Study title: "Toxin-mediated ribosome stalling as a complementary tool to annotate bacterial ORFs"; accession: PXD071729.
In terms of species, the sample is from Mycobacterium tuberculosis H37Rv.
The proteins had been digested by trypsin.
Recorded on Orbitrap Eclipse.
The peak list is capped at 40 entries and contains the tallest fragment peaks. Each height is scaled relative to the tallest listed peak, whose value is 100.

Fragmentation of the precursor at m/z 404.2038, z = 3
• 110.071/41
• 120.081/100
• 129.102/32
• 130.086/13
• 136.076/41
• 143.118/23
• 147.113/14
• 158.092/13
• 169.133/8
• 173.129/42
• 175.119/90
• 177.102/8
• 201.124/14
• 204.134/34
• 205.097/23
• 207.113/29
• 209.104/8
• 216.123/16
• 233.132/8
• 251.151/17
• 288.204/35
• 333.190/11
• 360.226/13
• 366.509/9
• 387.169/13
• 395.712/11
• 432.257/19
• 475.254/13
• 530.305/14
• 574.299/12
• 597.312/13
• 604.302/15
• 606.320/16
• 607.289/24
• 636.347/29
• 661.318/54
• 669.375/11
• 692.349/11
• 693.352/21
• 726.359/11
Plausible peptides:
- IHAYEGHDLR, probability 99%
Elemental formula: C53H79N17O16
Calculated monoisotopic mass: 1209.5891 Da
Intensity explained: 29%
Bonds covered: 6 of 9
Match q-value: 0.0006
Taxon: Mycobacterium tuberculosis
Neutral mass: 1209.590 Da
Annotation: 175.119 y1 +R, 288.204 y2 +L, 597.312 y5 +GHD, 726.359 y6 +E, 366.509 y9 3+ +HAY, 251.151 b2 +IH, 158.092 y1-NH3, 110.071 imm. H, 136.076 imm. Y